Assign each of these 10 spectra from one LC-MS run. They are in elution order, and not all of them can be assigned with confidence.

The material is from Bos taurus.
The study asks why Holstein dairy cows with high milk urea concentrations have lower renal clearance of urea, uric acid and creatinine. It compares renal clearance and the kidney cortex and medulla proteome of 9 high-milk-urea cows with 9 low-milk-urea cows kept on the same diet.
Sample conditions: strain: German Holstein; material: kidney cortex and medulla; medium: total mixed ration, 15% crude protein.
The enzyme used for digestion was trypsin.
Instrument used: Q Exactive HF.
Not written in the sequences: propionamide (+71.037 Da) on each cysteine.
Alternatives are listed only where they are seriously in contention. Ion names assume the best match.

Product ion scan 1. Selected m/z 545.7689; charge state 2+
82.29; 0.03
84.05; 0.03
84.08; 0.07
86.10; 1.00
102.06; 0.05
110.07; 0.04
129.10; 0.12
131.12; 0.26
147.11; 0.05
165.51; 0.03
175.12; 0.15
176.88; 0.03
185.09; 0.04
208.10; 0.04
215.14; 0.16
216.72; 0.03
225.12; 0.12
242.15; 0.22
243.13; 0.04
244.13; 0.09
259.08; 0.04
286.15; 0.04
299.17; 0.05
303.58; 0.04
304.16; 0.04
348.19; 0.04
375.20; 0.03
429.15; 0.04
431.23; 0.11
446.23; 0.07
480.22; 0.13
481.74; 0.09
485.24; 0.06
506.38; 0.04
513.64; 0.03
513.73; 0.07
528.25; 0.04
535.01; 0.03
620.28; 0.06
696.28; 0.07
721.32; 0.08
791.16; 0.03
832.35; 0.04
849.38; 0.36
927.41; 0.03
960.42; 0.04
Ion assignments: 147.11 y(1)+ | 375.20 y(3)+ | 446.23 y(4)+ | 620.28 y(5)+ | 721.32 y(6)+ | 849.38 y(8)+ | 242.15 b(2)+ | 299.17 b(3)+ | 129.10 y(1)-H2O+ | 244.13 y(2)-NH3+ | 832.35 y(8)-NH3+ | 960.42 y(9)-NH3+ | 480.22 y(9)-H2O++ | 225.12 b(2)-NH3+ | 927.41 b(9)-NH3+ | 84.05 imm Q-NH3 | 84.08 imm K-NH3 | 86.10 imm L/I
Top hit: LQGATCANNK
Certainty: 0.99
Next best: nothing close
Intensity explained: 60%

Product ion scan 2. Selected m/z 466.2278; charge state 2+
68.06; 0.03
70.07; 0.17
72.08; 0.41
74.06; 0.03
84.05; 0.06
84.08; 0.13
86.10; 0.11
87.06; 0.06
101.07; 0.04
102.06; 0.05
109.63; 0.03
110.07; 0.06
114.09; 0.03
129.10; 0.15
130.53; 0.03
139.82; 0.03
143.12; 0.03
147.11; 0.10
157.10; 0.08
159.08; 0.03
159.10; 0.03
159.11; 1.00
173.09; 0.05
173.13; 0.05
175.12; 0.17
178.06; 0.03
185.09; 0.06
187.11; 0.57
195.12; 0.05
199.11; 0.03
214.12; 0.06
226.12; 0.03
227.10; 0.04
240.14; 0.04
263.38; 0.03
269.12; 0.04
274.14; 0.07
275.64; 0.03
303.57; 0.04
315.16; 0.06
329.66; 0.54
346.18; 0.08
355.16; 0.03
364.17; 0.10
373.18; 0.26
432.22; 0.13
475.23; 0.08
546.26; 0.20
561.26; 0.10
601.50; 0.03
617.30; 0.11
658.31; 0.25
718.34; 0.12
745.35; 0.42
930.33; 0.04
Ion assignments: 175.12 y(1)+ | 432.22 y(3)+ | 561.26 y(4)+ | 658.31 y(5)+ | 329.66 y(5)++ | 745.35 y(6)+ | 373.18 y(6)++ | 187.11 b(2)+ | 274.14 b(3)+ | 364.17 y(6)-H2O++ | 159.11 a(2)+ | 157.10 internal SP-CO | 185.09 internal SP | 227.10 internal PE | 355.16 internal PEQ | 70.07 imm P | 72.08 imm V | 84.05 imm E-H2O | 101.07 imm Q | 102.06 imm E
Top hit: SVSPEQER
Certainty: 0.99
Next best: nothing close
Intensity explained: 68%

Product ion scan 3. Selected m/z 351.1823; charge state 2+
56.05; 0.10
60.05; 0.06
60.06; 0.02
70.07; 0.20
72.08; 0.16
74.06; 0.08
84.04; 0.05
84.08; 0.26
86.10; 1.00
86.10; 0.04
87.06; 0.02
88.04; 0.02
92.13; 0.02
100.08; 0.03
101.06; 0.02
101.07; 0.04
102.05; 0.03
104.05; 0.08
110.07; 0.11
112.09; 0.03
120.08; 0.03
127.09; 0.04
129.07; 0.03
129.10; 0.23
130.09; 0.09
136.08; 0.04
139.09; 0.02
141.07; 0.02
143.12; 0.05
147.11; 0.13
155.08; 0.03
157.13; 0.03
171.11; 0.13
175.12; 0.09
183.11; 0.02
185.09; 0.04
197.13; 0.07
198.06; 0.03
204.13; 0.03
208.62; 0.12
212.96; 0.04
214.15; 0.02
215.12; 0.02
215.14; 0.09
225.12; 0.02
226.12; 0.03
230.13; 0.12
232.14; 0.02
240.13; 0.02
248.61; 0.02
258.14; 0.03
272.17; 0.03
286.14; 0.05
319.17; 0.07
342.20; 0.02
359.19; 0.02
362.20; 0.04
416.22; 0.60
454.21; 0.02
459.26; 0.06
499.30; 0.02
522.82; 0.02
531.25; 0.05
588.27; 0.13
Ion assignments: 175.12 y(1)+ | 232.14 y(2)+ | 319.17 y(3)+ | 416.22 y(4)+ | 208.62 y(4)++ | 531.25 y(5)+ | 588.27 y(6)+ | 171.11 b(2)+ | 286.14 b(3)+ | 143.12 a(2)+ | 258.14 a(3)+ | 185.09 internal PS | 60.05 imm S | 70.07 imm P | 86.10 imm L/I | 88.04 imm D | 112.09 imm R-NH3
Top hit: LGDPSGR
Certainty: 0.99
Next best: nothing close
Intensity explained: 52%

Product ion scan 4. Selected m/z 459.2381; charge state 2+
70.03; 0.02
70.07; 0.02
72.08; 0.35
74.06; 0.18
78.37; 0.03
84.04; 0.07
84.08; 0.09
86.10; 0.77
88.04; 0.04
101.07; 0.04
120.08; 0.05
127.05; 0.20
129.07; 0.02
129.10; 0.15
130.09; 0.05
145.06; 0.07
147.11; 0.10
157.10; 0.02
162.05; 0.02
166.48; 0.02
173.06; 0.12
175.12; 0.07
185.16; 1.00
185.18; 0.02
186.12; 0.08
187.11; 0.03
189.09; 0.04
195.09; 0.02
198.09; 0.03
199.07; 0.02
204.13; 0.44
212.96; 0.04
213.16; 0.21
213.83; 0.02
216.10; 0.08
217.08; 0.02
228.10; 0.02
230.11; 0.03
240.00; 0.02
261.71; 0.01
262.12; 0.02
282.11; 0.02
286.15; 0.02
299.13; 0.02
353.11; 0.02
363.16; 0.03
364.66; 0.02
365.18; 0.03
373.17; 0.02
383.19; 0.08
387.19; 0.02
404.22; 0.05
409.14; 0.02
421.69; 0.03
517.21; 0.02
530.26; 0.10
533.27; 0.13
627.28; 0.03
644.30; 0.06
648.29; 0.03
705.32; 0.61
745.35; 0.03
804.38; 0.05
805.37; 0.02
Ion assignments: 175.12 y(1)+ | 404.22 y(3)+ | 533.27 y(4)+ | 648.29 y(5)+ | 705.32 y(6)+ | 804.38 y(7)+ | 213.16 b(2)+ | 286.15 y(2)-NH3+ | 387.19 y(3)-NH3+ | 185.16 a(2)+ | 129.10 internal VG-CO | 145.06 internal GD-CO | 157.10 internal VG | 173.06 internal GD | 230.11 internal TQ | 72.08 imm V | 74.06 imm T | 84.04 imm E-H2O | 86.10 imm L/I | 88.04 imm D | 101.07 imm Q
Top hit: LVGDETQR
Certainty: 0.99
Next best: nothing close
Intensity explained: 67%

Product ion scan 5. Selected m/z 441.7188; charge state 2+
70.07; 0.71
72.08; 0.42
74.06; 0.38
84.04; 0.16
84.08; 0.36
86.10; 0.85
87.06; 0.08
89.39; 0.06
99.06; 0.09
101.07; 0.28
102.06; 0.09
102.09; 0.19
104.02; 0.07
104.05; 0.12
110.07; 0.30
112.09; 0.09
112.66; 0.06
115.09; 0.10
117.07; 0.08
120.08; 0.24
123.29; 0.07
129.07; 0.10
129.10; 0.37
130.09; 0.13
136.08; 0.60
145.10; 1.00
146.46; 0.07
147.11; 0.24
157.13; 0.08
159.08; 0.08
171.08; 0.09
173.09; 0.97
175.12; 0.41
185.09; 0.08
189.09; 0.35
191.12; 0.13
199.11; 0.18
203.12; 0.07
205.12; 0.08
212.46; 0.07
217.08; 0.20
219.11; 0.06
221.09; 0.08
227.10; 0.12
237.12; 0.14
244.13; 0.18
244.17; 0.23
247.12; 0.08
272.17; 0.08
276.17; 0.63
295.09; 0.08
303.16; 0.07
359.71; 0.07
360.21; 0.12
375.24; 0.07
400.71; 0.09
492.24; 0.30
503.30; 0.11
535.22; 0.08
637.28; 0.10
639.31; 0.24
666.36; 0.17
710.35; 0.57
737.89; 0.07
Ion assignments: 175.12 y(1)+ | 276.17 y(2)+ | 639.31 y(5)+ | 710.35 y(6)+ | 173.09 b(2)+ | 244.13 b(3)+ | 492.24 b(5)+ | 74.06 a(1)+ | 145.10 a(2)+ | 112.09 imm R-NH3 | 120.08 imm F
Top hit: TAAFTDTR
Certainty: 0.99
Next best: nothing close
Intensity explained: 36%

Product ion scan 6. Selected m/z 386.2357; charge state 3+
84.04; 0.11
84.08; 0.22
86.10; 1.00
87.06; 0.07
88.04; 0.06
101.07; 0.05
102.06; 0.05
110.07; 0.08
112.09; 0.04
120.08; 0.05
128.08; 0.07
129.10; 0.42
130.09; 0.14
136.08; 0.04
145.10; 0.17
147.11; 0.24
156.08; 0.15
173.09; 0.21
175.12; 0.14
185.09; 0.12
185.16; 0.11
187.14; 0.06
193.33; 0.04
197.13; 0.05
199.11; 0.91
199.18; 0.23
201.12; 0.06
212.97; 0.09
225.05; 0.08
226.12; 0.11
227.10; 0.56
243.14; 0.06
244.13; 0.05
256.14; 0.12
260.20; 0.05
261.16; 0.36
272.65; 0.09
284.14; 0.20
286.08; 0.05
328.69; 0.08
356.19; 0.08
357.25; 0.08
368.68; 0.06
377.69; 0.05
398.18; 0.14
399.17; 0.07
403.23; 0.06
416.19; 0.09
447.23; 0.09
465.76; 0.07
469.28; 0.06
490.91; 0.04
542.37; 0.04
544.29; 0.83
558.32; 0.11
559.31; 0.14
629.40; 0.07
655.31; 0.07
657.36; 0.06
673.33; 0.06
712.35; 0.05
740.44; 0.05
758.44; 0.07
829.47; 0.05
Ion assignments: 147.11 y(1)+ | 260.20 y(2)+ | 357.25 y(3)+ | 542.37 y(5)+ | 629.40 y(6)+ | 758.44 y(7)+ | 829.47 y(8)+ | 465.76 y(9)++ | 129.10 y(1)-H2O+ | 130.09 y(1)-NH3+ | 740.44 y(7)-H2O+ | 199.18 a(2)+ | 84.04 imm E-H2O | 84.08 imm K-NH3 | 86.10 imm L/I | 102.06 imm E
Top hit: IITAESGKPLK
Certainty: 0.99
Next best: nothing close
Intensity explained: 31%

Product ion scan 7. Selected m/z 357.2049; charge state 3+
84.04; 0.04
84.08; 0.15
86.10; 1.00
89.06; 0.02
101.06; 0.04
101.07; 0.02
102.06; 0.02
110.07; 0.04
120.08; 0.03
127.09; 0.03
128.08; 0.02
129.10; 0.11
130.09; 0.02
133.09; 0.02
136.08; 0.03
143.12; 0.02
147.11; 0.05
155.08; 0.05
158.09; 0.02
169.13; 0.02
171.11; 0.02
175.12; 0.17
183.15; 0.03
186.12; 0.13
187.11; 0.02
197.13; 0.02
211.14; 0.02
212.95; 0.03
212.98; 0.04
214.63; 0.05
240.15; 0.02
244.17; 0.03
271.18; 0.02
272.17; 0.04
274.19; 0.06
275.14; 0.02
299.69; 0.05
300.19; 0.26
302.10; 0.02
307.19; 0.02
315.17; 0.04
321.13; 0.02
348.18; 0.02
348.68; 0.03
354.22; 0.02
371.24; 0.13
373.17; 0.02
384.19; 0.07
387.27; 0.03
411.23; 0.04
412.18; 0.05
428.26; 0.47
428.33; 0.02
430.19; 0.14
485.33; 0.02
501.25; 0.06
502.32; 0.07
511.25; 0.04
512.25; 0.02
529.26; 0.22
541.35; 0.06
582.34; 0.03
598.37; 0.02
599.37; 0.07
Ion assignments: 175.12 y(1)+ | 274.19 y(2)+ | 371.24 y(3)+ | 428.26 y(4)+ | 214.63 y(4)++ | 541.35 y(5)+ | 271.18 y(5)++ | 186.12 b(2)+ | 315.17 b(3)+ | 430.19 b(4)+ | 529.26 b(5)+ | 158.09 y(1)-NH3+ | 411.23 y(4)-NH3+ | 412.18 b(4)-H2O+ | 511.25 b(5)-H2O+ | 127.09 internal GP-CO | 143.12 internal LG-CO | 155.08 internal GP | 169.13 internal PV-CO | 171.11 internal LG | 197.13 internal PV | 302.10 internal GED | 84.04 imm E-H2O | 84.08 imm K-NH3 | 86.10 imm L/I | 102.06 imm E
Top hit: KGEDVLGPVR
Certainty: 0.99
Next best: nothing close
Intensity explained: 67%

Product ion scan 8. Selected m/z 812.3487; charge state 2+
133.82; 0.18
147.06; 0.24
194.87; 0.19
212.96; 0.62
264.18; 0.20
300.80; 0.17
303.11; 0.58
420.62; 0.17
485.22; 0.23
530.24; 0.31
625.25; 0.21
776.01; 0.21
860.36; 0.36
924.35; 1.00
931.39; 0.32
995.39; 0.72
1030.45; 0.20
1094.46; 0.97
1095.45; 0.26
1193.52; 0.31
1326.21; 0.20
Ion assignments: 625.25 y(5)+ | 924.35 y(8)+ | 995.39 y(9)+ | 1094.46 y(10)+ | 1193.52 y(11)+ | 303.11 b(3)+ | 530.24 b(5)+ | 860.36 y(8)-CH4SO+ | 931.39 y(9)-CH4SO+
Top hit: AGCQVVAPSDMM[Oxidation]DGR
Certainty: 0.55
Next best: AGCQVVAPSDM[Oxidation]MDGR, probability 0.35
The site of the modification is ambiguous.

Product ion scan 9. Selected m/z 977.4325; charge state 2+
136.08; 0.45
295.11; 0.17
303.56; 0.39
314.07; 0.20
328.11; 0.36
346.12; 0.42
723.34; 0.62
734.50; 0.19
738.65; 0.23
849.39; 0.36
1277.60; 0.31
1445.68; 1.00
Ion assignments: 849.39 y(8)+ | 1277.60 y(12)+ | 1445.68 y(14)+ | 723.34 y(14)++ | 346.12 b(3)+ | 328.11 b(3)-H2O+ | 136.08 imm Y
Top hit: ETDYPAGEELSESGQVDK
Certainty: 0.60
Next best: nothing close

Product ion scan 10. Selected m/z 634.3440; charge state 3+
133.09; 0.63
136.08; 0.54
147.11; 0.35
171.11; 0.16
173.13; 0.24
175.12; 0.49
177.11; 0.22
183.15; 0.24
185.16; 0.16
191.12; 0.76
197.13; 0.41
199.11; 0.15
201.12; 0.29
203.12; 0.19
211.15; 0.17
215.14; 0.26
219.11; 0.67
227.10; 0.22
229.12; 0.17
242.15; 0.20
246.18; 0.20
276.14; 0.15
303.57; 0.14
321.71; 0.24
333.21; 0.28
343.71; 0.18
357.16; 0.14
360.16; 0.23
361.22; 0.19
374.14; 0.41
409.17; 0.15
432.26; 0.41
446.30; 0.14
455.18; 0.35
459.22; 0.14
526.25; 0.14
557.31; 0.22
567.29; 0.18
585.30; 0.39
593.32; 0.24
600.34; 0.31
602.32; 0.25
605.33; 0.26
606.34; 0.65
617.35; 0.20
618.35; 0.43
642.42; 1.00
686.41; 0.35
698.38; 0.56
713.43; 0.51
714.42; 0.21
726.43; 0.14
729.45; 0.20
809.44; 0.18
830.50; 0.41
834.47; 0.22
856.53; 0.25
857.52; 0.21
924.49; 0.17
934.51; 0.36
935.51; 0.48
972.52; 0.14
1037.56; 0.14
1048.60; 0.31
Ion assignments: 147.11 y(1)+ | 246.18 y(2)+ | 333.21 y(3)+ | 446.30 y(4)+ | 642.42 y(6)+ | 321.71 y(6)++ | 729.45 y(7)+ | 830.50 y(8)+ | 602.32 y(11)++ | 211.15 b(2)+ | 585.30 b(5)+ | 698.38 b(6)+ | 924.49 b(8)+ | 215.14 y(4)-NH3++ | 593.32 y(11)-H2O++ | 567.29 b(5)-H2O+ | 183.15 a(2)+ | 557.31 a(5)+ | 374.14 internal PEM[Oxidation]
Top hit: LPTSWLPEM[Oxidation]TSPVISVK
Certainty: 0.99
Next best: nothing close
Intensity explained: 31%